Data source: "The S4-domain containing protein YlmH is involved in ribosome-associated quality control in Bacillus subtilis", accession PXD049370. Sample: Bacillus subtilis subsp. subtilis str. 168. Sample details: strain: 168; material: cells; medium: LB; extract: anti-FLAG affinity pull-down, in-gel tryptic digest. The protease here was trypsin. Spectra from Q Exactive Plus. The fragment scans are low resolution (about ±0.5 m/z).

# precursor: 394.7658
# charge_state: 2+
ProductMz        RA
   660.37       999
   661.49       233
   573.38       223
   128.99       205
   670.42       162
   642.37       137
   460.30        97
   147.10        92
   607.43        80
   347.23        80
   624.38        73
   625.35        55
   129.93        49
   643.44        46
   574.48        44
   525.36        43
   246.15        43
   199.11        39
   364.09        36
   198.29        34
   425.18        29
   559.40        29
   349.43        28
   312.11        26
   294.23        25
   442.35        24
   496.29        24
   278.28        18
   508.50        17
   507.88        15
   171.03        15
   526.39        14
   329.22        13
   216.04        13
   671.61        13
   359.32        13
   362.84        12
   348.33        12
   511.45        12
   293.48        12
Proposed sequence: KSLITVK - near certain, 99%
Modifications: none; Chemical formula: C36H69N9O10; Calculated monoisotopic mass: 787.5167 Da; Precursor error: +0.4 ppm; Backbone bonds with an ion: 6 of 6; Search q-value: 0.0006; Protein match: Large ribosomal subunit protein uL3 (rplC, P42920); Residues: 197-203; Residues the ladder does not order: none
Ion assignments: 147.10 (y1) | 246.15 (y2) | 347.23 (y3) | 460.30 (y4) | 573.38 (y5) | 660.37 (y6) | 642.37 (b6) | 128.99 (y1-H2O) | 199.11 (b2-NH3) | 312.11 (b3-NH3) | 425.18 (b4-NH3) | 525.36 (b5-H2O) | 624.38 (b6-H2O) | 574.48 (y5 iso1) | 661.49 (y6 iso1)